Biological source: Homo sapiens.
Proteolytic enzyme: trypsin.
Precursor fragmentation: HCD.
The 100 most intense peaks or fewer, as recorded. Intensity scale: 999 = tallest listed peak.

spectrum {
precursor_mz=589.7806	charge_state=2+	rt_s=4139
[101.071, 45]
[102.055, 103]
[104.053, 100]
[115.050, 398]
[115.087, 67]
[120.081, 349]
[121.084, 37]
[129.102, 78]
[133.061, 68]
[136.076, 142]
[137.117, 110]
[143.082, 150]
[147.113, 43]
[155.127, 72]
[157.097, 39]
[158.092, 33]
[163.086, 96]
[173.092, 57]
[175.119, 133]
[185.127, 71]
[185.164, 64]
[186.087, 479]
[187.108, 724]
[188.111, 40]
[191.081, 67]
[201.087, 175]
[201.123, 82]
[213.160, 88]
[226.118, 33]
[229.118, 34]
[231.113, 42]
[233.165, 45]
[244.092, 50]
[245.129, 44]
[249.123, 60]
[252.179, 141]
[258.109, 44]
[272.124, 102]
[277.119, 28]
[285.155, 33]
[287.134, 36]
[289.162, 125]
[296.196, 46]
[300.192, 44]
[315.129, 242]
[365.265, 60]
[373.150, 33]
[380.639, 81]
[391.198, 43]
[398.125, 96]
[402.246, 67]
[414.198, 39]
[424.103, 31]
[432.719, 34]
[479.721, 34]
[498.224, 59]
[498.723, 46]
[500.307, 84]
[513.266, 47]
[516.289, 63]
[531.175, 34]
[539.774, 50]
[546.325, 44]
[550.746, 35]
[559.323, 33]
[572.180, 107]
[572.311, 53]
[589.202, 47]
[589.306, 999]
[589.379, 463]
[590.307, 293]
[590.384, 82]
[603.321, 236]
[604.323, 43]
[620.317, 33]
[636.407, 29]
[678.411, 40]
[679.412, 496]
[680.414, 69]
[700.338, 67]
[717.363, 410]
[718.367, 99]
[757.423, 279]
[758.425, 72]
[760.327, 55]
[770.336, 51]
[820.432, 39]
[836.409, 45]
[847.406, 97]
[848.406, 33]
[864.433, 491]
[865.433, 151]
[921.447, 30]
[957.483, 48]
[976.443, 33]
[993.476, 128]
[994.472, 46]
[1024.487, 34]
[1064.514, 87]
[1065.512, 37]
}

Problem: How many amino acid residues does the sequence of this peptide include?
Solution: Its length is 10 residues.

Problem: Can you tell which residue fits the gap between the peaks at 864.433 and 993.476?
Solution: Taking the difference yields 129.043, in agreement with glutamate (E), residue mass 129.043.

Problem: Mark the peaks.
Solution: {"175.119": "y1", "289.162": "y2", "402.246": "y3", "516.289": "y4", "603.321": "y5", "717.363": "y6", "864.433": "y7", "432.719": "y7++", "993.476": "y8", "1064.514": "y9", "115.050": "b1", "186.087": "b2", "315.129": "b3", "700.338": "y6-NH3", "847.406": "y7-NH3", "976.443": "y8-NH3", "158.092": "a2", "287.134": "a3", "102.055": "imm E", "120.081": "imm F", "121.084": "imm F isotope", "604.323": "y5 isotope", "718.367": "y6 isotope", "848.406": "y7-NH3 isotope", "865.433": "y7 isotope", "994.472": "y8 isotope", "1065.512": "y9 isotope"}

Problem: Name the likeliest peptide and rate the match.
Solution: [Carbamyl]-AAEFNSNLNR (99%)